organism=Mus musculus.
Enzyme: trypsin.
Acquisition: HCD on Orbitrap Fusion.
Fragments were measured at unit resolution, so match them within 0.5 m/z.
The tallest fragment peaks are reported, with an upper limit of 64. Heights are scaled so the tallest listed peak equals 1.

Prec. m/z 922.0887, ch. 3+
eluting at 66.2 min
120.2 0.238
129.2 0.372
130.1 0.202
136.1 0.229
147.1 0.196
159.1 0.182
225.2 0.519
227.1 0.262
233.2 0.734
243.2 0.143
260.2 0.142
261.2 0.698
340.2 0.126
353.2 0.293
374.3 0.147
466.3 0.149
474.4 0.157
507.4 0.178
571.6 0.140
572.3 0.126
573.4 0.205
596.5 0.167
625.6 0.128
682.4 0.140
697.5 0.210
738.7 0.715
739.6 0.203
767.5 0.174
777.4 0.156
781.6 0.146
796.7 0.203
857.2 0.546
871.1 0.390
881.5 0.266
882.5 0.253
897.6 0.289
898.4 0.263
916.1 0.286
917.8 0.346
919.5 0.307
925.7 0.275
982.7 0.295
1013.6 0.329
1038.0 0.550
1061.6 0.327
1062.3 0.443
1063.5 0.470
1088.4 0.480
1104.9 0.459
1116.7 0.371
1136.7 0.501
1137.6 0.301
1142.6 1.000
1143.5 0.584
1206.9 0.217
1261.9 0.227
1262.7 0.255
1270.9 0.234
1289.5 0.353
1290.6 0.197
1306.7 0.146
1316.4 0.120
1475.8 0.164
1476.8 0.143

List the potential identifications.
* SHQLTDSEDEFPEITEEMEKEIK | firm, 99%

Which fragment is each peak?
120.2: imm(F); 129.2: y1-H2O; 147.1: y1; 225.2: b2; 243.2: y2-NH3; 260.2: y2; 353.2: b3; 466.3: b4; 507.4: b9^2+; 625.6: y10^2+; 682.4: b6; 738.7: y12^2+; 767.5: y19^3+; 777.4: y6; 881.5: b8-NH3; 1013.6: b9; 1136.7: y9; 1137.6: y9 M+1; 1142.6: b10; 1143.5: b10 M+1; 1206.9: y20^2+; 1261.9: y21-H2O^2+; 1270.9: y21^2+; 1289.5: b11; 1290.6: b11 M+1; 1475.8: y12; 1476.8: y12 M+1

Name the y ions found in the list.
y1, y2, y6, y9, y10, y12, y19, y20 and y21.

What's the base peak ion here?
At m/z 1142.6 the ion is b10, which denotes the first 10 residues (SHQLTDSEDE), charge 1+.